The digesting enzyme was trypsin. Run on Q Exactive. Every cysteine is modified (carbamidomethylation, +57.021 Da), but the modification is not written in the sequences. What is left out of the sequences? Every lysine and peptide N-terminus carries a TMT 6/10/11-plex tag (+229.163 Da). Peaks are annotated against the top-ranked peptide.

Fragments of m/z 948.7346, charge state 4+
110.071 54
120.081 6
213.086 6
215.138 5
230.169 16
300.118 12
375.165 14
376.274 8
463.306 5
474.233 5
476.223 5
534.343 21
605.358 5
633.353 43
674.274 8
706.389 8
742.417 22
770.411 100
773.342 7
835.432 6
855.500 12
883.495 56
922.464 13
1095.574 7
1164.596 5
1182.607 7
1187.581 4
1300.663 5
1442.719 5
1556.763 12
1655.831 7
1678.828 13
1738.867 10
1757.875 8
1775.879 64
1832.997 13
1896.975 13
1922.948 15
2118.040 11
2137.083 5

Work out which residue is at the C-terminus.
Lysine, written K.

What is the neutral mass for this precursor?
The neutral mass is 3790.909 Da, from (m/z − 1.00728) × 4.

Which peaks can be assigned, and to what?
376.274 -> y1 +K; 463.306 -> y2 +S; 534.343 -> y3 +A; 706.389 -> y5 +GD; 835.432 -> y6 +E; 922.464 -> y7 +S; 1187.581 -> y9 +QH; 1300.663 -> y10 +L; 1678.828 -> y14; 1775.879 -> y15 +P; 1922.948 -> y16 +F; 2137.083 -> y18 +TI; 633.353 -> b4; 770.411 -> b5 +H; 883.495 -> b6 +I; 1095.574 -> b8 +PD; 1182.607 -> b9 +S; 1442.719 -> b11 +PY; 1556.763 -> b12 +N; 1655.831 -> b13 +V; 1757.875 -> y15-H2O; 1164.596 -> b9-H2O; 1738.867 -> b14-H2O; 605.358 -> a4; 742.417 -> a5; 855.500 -> a6; 213.086 -> int PD; 215.138 -> int TI; 300.118 -> int PDS; 375.165 -> int PYN; 474.233 -> int PYNV; 476.223 -> int PPSGH; 674.274 -> int PDSPYN; 110.071 -> Imm-H; 120.081 -> Imm-F; 230.169 -> tag ion

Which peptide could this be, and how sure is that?
FAGQHIPDSPYNVTIFPPSGHLQHSEGDASK, probability 99%

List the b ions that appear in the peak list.
b4, b5, b6, b8, b9, b11, b12 and b13.

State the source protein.
Calponin-homology (CH) domain-containing protein (NEMVEDRAFT_v1g239614, A7RNL3), residues 3250 to 3280.